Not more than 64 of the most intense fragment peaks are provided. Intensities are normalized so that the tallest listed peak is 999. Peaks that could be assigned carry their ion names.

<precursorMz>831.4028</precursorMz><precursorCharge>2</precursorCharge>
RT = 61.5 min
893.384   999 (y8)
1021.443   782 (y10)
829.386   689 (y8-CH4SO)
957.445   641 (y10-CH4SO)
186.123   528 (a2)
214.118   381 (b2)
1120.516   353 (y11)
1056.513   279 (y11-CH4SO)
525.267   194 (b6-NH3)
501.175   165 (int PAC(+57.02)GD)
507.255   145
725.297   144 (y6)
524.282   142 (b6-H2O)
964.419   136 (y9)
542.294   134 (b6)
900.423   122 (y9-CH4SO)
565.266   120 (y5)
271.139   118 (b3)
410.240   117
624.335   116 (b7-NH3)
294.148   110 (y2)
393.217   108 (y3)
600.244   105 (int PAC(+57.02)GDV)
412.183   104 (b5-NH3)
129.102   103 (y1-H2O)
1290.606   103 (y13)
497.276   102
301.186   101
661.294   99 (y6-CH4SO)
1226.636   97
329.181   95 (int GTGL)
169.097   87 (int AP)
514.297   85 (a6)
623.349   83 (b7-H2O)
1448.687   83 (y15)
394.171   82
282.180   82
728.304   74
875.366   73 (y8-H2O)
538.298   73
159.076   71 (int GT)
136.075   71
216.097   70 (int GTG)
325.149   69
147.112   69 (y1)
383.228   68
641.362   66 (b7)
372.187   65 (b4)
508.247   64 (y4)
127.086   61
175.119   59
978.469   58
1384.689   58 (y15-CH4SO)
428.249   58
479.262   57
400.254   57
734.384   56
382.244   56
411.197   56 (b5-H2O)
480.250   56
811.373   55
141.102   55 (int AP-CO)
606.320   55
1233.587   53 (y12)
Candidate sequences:
  NVGTGLVGAPAC(+57.02)GDVM(+15.99)K, 0.99
Modifications: carbamidomethylation on C12 and oxidation on M16; Molecular formula: C68H116N20O24S2; Theoretical neutral mass: 1660.7913 Da; Matched intensity: 82%; Bonds covered: 14 of 16; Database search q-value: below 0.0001; Source protein: Iron-sulfur cluster assembly enzyme ISCU (Iscu, Q9D7P6); Position in protein: 59-75; Organism: Mus musculus; Observed mass: 1660.791 Da

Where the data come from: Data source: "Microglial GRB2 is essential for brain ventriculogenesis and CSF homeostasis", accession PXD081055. The specimen is from Mus musculus. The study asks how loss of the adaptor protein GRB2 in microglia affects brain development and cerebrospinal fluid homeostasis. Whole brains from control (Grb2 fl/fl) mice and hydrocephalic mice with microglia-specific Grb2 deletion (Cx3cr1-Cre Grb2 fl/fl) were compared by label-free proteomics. Conditions of this sample: material: whole brain; genotype: wild type (Grb2 fl/fl control). The proteins were cleaved with trypsin. Precursors were fragmented using HCD; instrument: Q Exactive Plus.